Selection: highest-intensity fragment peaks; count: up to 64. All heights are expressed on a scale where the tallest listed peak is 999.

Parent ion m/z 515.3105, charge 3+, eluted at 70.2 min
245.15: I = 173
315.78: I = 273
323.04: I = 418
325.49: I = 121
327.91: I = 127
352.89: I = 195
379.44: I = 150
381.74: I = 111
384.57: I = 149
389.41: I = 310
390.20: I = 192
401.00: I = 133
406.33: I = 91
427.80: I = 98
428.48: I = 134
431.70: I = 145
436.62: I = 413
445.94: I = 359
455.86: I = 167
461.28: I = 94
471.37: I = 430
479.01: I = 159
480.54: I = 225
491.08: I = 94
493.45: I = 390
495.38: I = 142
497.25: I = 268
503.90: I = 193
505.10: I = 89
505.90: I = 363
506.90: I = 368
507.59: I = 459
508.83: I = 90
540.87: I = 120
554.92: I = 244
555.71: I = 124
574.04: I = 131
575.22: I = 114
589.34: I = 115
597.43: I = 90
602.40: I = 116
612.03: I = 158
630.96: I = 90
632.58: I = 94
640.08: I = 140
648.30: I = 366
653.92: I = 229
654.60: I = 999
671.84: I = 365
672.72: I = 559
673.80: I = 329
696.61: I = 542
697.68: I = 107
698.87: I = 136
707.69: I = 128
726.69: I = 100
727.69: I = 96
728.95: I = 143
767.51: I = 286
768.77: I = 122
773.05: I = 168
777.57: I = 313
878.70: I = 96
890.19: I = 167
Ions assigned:
* 323.04 = y3 +GIK[Label:13C(6)]
* 436.62 = y4 +I
* 507.59 = y5 +A
* 654.60 = y6 +F
* 767.51 = y7 +L
* 384.57 = y7^2+
* 648.30 = b6
* 777.57 = b7 +E
* 389.41 = b7^2+
* 445.94 = b8^2+ +L
* 554.92 = b10^2+ +FA
* 696.61 = b13^2+ +IGI
* 640.08 = b12^2+ or y12-H2O^2+
Interpretation: LK[Label:13C(6)]DEGVELFAIGIK[Label:13C(6)]
P(correct): 0.99
Other candidates: none in contention
Modified residues: a heavy SILAC label on K2 and a heavy SILAC label on K14
Elemental formula: C59[13C]12H118N16O21
Theoretical neutral mass: 1542.9060 Da
Precursor error: +2.4 ppm
Share of listed intensity explained: 36%
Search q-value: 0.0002
From protein: Collagen alpha-1(XII) chain (Col12a1, Q60847)
Position in protein: 1323-1336

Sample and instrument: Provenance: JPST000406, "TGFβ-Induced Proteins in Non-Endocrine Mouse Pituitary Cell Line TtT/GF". Sample organism: Mus musculus. Sample details: strain: TtT/GF; material: cultured cells; silac mix: vehicle (light) and TGFβ (heavy); fraction: fraction 5. Protease: trypsin. Spectra from LTQ Orbitrap. The fragment scans are low resolution (about ±0.5 m/z).